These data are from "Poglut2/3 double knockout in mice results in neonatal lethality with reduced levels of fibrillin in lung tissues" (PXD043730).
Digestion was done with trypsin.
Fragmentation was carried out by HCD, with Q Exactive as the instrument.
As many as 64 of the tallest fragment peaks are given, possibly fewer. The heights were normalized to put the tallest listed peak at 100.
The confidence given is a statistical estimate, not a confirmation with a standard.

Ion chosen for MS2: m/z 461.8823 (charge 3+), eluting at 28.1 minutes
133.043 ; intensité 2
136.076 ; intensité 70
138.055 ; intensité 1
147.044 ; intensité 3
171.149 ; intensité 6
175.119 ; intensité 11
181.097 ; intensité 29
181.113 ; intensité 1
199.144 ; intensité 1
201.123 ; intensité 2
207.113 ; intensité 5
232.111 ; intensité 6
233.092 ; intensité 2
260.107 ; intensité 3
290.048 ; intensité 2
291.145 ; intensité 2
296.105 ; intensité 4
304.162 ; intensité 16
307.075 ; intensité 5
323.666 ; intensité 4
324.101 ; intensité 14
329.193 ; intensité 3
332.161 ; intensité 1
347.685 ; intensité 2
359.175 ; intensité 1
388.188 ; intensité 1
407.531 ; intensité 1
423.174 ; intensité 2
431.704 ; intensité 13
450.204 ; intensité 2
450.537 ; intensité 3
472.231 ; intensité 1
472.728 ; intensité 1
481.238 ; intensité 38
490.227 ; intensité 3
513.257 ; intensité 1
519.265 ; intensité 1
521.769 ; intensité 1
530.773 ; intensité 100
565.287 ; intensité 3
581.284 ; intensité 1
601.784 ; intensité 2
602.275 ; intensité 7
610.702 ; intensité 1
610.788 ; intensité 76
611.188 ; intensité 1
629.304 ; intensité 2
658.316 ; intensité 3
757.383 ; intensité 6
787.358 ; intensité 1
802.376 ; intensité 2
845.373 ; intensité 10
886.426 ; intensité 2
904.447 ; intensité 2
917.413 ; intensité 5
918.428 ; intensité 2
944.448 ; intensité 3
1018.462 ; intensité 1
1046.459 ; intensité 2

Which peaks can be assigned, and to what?
imm. C(cam) 133.04, imm. Y 136.08, VV-28 internal 171.15, y1 175.12, VV internal 199.14, C(+57.02)V-28 internal 232.11, C(+57.02)V internal 260.11, a2 296.11, y2 304.16, y5^2 323.67, b2 324.10, C(+57.02)VV internal 359.18, y6^2 388.19, y10^3 407.53, b3 423.17, y7^2 431.70, y8-18^2 472.23, y8-17^2 472.73, y8^2 481.24, y4 490.23, y9-18^2 521.77, y9^2 530.77, y10-18^2 601.78, y10-17^2 602.28, y10^2 610.79, y5-17 629.30, y7-17 845.37, y8-17 944.45

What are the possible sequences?
YC(+57.02)VVSERGEER (firm, 99%)